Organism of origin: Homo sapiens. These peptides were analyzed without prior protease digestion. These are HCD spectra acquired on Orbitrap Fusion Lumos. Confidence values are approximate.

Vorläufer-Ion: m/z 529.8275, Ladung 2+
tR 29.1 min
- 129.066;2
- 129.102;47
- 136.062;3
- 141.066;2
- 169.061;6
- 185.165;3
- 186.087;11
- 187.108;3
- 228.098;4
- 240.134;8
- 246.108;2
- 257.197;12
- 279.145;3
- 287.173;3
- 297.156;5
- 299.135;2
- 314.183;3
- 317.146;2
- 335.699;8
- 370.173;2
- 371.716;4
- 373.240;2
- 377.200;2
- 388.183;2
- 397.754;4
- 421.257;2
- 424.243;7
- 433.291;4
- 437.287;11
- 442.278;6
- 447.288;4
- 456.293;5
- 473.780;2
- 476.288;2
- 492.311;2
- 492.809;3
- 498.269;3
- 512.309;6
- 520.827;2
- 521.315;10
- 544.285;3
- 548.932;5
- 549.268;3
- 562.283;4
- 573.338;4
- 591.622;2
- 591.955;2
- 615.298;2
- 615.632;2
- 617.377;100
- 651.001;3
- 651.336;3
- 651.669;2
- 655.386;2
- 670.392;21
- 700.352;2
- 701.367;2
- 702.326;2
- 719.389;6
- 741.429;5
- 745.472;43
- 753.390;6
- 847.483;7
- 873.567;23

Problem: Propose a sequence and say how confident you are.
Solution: GQKKPVRVF
Confidence: high

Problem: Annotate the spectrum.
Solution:
ion	m/z
b2-NH3	169.061
b2	186.087
internal KK	257.197
b3-NH3	297.156
b3	314.183
y6++	373.240
b7++	397.754
y3	421.257
y7++	437.287
b4	442.278
b8++	447.288
parent-H2O++	520.827
parent-NH3++	521.315
y5	617.377
y6	745.472
y7	873.567

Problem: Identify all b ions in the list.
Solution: b2, b3, b4, b7 and b8.

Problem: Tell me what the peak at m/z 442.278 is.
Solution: The ion b4 accounts for m/z 442.278: the first 4 residues (GQKK), charge 1+.